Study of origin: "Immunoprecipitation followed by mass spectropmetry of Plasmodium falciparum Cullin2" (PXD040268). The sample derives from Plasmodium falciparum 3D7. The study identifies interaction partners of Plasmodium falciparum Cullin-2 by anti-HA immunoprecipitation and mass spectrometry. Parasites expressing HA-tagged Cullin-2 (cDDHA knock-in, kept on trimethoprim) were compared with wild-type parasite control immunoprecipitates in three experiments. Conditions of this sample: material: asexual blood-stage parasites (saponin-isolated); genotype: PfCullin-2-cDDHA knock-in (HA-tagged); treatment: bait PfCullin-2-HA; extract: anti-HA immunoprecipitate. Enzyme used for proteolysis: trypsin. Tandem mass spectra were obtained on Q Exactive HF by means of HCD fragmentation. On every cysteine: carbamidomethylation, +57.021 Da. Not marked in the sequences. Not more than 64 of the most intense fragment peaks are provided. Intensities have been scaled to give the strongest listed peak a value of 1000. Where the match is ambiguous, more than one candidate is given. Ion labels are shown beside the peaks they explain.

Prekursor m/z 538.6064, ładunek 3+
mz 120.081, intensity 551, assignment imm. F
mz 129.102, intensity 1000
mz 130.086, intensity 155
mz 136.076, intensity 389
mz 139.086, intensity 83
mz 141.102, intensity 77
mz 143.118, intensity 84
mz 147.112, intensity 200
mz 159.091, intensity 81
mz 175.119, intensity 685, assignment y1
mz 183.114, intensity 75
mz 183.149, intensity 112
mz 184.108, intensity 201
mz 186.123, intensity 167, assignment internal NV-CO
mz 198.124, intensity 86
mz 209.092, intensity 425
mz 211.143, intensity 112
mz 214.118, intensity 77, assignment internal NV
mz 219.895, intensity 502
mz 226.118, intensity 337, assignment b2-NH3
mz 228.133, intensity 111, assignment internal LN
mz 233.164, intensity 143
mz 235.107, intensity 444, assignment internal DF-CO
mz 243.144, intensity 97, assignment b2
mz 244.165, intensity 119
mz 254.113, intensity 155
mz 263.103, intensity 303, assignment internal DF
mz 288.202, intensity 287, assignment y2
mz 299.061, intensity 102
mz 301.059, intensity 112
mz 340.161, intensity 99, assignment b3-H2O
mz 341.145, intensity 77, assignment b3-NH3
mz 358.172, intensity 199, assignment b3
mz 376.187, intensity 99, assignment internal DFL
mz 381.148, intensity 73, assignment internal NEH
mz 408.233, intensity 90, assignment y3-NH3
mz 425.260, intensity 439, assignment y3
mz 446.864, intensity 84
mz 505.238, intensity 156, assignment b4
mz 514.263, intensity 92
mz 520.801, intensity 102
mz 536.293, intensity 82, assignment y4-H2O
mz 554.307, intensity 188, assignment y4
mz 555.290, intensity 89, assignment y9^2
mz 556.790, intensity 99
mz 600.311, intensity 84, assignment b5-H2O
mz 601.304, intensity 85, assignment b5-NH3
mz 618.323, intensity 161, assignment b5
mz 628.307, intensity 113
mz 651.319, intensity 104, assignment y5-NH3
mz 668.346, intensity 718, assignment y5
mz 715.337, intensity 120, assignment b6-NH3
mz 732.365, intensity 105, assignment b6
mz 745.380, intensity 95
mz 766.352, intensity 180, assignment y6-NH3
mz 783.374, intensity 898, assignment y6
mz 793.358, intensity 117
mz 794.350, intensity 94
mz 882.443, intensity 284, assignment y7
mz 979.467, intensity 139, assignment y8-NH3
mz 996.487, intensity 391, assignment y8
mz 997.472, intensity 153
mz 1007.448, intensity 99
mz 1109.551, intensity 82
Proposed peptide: NKDFLNVDNEHIR, 99%
Elemental formula: C69H108N22O23
Monoisotopic mass: 1612.7958 Da
Error: +1.0 ppm
Bonds covered: 11 of 12
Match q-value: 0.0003
Protein: Cullin-like protein, putative (PF3D7_0629800, C6KTD3)
Observed mass: 1612.797 Da